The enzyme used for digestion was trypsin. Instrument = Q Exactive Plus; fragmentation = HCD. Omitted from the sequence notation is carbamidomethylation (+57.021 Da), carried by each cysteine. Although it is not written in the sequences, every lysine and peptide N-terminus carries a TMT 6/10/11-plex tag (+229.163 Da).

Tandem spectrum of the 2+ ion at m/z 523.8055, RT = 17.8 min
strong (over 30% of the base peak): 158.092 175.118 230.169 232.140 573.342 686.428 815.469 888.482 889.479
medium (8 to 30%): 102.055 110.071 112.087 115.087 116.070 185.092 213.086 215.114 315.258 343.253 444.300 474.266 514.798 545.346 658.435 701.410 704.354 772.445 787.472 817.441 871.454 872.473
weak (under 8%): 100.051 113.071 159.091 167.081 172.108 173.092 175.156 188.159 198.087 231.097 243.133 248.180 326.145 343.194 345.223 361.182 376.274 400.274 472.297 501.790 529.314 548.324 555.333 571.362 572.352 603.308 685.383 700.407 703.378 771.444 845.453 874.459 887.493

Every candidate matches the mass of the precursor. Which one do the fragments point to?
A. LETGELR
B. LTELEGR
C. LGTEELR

B, namely LTELEGR. Matched b and y ion counts: 6 for A, 11 for B and 4 for C.

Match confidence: 99%
Ion assignments: 102.055 is imm(E); 112.087 is imm(R-NH3); 158.092 is y1-NH3; 175.118 is y1; 213.086 is internal-TE-H2O; 215.114 is y2-NH3; 230.169 is cleaved tag; 231.097 is internal-TE; 232.140 is y2; 243.133 is internal-EL; 315.258 is a1; 343.253 is b1; 361.182 is y3; 444.300 is b2; 474.266 is y4; 514.798 is parent-H2O(2+); 545.346 is a3; 555.333 is b3-H2O; 573.342 is b3; 603.308 is y5; 658.435 is a4; 686.428 is b4; 704.354 is y6; 787.472 is a5; 815.469 is b5